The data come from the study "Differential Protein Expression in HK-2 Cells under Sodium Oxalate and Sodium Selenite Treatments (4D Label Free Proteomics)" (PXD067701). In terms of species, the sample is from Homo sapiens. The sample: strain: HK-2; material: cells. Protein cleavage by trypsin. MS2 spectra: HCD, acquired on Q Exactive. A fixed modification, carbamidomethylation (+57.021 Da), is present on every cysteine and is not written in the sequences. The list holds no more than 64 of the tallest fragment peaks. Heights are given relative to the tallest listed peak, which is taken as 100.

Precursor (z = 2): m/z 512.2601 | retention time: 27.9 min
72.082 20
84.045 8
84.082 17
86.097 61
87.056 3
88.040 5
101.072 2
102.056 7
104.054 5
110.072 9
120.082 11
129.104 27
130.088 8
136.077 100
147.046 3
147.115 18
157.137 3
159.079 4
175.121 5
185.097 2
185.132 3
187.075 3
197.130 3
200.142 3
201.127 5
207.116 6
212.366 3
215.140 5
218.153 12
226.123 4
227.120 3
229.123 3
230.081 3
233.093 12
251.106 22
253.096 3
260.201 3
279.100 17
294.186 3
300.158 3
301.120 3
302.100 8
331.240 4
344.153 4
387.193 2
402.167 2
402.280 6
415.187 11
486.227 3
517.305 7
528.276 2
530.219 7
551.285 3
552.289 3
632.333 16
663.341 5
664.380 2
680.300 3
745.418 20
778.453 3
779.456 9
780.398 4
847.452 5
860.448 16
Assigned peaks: imm. K-NH3 (84.082), imm. L/I (86.097), imm. D (88.040), y1-H2O (129.104), y1-NH3 (130.088), imm. Y (136.077), y1 (147.115), AI-CO internal (157.137), DA-CO internal (159.079), AI internal (185.132), DA internal (187.075), y2-H2O (200.142), y2-NH3 (201.127), y2 (218.153), DI internal (229.123), a2 (251.106), b2 (279.100), DAI internal (300.158), DDA internal (302.100), y3 (331.240), y4 (402.280), IDDA internal (415.187), y5 (517.305), y6 (632.333), y7 (745.418), y8 (860.448)
Likeliest peptide: YDIDDAIAK 99%
Calculated mass: 1022.4920 Da; Share of listed intensity explained: 69%; Cleavages seen: 8 of 8; Protein: Plectin (PLEC, Q15149); Location: 4340-4348; Protein's organism: Homo sapiens; Residues whose order the peaks leave open: none